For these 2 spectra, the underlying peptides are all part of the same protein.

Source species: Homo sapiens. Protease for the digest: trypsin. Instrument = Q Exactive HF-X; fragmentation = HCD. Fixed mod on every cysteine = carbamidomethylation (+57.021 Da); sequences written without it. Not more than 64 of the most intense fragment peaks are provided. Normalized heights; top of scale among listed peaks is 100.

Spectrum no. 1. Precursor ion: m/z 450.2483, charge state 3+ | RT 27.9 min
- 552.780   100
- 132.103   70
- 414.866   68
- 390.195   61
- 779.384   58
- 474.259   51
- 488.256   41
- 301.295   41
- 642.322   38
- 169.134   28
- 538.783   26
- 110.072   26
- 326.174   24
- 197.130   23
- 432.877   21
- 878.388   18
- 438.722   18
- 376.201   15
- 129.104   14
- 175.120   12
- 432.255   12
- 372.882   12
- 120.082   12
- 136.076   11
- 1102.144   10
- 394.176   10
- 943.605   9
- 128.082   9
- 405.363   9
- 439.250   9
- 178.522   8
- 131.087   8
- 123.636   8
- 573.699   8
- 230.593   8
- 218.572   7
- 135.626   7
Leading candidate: RLEAGDHPVELL
Match confidence: 99%
Other candidates: nothing close
Ions assigned: y1 = 132.103 | b6 = 642.322 | b7 = 779.384 | b7^2 = 390.195 | b8^2 = 438.722 | b9^2 = 488.256 | b10^2 = 552.780 | PV-28 internal = 169.134 | PV internal = 197.130 | PVE internal = 326.174 | H immonium = 110.072

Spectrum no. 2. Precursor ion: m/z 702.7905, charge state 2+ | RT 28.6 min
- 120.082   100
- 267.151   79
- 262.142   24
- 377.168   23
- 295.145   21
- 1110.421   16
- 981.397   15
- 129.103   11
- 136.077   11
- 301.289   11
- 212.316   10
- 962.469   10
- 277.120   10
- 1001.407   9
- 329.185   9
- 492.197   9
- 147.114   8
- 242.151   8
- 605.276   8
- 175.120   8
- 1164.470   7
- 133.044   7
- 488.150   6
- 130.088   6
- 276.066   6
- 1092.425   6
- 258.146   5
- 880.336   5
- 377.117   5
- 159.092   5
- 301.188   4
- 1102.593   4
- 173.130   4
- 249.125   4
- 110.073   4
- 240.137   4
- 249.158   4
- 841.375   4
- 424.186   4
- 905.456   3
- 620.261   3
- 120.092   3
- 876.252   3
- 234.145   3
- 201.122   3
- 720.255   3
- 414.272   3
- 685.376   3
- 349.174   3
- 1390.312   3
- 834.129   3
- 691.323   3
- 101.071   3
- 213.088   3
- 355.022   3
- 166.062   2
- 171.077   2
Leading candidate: FFETCDLDN(deam)DK
Match confidence: 99%
Other candidates: nothing close
Ions assigned: y1 = 147.114 | y2 = 262.142 | y3 = 377.168 | y4 = 492.197 | y5 = 605.276 | y7 = 880.336 | y8 = 981.397 | y9 = 1110.421 | b2 = 295.145 | b3 = 424.186 | y1-18 = 129.103 | y1-17 = 130.088 | y9-18 = 1092.425 | a2 = 267.151 | FE-28 internal = 249.125 | CD internal = 276.066 | FE internal = 277.120 | F immonium = 120.082 | C(cam) immonium = 133.044

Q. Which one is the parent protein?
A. SPARC (SPARC, P09486).

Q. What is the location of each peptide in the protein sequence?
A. RLEAGDHPVELL (205-216), FFETCDLDNDK (269-279).

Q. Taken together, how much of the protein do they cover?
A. 8% of the sequence (23 out of 303 residues).